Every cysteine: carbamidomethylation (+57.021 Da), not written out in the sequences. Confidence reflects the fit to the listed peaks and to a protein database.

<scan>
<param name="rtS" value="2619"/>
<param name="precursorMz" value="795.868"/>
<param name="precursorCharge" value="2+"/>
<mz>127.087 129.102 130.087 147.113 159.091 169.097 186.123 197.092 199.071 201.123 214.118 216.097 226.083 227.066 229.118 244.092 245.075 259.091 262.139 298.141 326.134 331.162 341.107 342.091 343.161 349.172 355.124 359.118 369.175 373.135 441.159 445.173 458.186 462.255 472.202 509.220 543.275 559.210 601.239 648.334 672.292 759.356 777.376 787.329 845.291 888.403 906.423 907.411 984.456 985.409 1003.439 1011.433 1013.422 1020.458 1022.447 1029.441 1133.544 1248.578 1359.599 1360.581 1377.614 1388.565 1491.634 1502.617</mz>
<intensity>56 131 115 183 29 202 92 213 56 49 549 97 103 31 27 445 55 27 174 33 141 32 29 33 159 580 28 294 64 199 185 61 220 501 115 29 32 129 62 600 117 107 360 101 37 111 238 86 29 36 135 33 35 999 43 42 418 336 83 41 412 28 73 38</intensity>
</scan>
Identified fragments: 129.102 (y1-H2O), 130.087 (y1-NH3), 147.113 (y1), 159.091 (imm(W)), 186.123 (a2), 197.092 (b2-NH3), 201.123 (int. LS), 214.118 (b2), 216.097 (int. NE-CO), 226.083 (int. NE-H2O), 227.066 (int. ED-H2O), 229.118 (int. DI), 244.092 (int. NE), 245.075 (int. ED), 259.091 (int. EE), 262.139 (y2), 326.134 (b3-NH3), 331.162 (y3-H2O), 341.107 (int. NED-H2O), 343.161 (b3), 349.172 (y3), 355.124 (int. NEE-H2O), 359.118 (int. NED), 373.135 (int. NEE), 441.159 (b4-NH3), 445.173 (int. EEW), 458.186 (b4), 462.255 (y4), 472.202 (int. NEDI), 559.210 (int. NEEW), 648.334 (y5), 777.376 (y6), 888.403 (y7-H2O), 906.423 (y7), 1003.439 (y8-NH3), 1020.458 (y8), 1133.544 (y9), 1248.578 (y10), 1359.599 (y11-H2O), 1360.581 (y11-NH3), 1377.614 (y11)
Possible identities:
1. VNEDINEEWLSDK (secure, 99%)
Formula: C68H103N17O27
Matched intensity: 86%
Cleavages seen: 11 of 12
Taxon: Apis mellifera

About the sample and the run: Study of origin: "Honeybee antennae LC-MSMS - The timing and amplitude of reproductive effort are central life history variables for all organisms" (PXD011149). The origin of the sample is Apis mellifera. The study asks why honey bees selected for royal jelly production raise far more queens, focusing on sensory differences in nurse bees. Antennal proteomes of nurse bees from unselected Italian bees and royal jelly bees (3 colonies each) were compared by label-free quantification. Digestion of the proteins employed trypsin. Instrument | Q Exactive.